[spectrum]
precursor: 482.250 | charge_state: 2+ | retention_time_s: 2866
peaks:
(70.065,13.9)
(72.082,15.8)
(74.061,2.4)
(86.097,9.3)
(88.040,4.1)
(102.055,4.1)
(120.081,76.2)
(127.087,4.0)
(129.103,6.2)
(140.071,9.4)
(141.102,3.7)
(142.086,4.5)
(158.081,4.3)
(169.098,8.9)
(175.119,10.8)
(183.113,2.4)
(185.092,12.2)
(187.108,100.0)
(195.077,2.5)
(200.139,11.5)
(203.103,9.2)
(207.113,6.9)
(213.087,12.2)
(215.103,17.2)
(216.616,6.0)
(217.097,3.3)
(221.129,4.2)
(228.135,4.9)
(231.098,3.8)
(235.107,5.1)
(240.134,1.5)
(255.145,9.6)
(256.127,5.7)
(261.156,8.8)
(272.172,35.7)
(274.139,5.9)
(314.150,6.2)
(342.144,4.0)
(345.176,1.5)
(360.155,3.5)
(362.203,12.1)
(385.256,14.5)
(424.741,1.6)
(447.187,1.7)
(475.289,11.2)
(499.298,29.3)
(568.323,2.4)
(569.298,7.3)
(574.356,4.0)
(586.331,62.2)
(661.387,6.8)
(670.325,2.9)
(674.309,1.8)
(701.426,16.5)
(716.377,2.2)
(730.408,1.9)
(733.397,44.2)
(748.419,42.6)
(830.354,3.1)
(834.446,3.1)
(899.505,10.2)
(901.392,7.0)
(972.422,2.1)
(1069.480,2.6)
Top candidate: ETFSNLPR, firm, 99%
Mods: none
Calculated mass: 962.4821 Da
Bonds covered: 7 of 7
Taxon: Homo sapiens
Precursor neutral mass: 962.485 Da
Residues whose order the peaks leave open: none
Peaks accounted for:
70.065 P immonium
74.061 T immonium
86.097 L/I immonium
102.055 a1
120.081 F immonium
175.119 y1
200.139 int(NL-CO)
203.103 a2
207.113 int(FS-CO)
213.087 b2-H2O
217.097 int(FS-H2O)
228.135 int(NL)
231.098 b2
235.107 int(FS)
255.145 y2-NH3
272.172 y2
360.155 b3-H2O
385.256 y3
447.187 b4-H2O
499.298 y4
568.323 y5-H2O
569.298 y5-NH3
586.331 y5
674.309 b6-H2O
716.377 y6-NH3
733.397 y6
834.446 y7

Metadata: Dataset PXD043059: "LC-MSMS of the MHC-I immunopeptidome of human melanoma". The sample was sourced from Homo sapiens. Sample conditions: extract: MHC class I immunoprecipitated peptides. These are peptides measured without any protease digest. The mass spectrometer was orbitrap.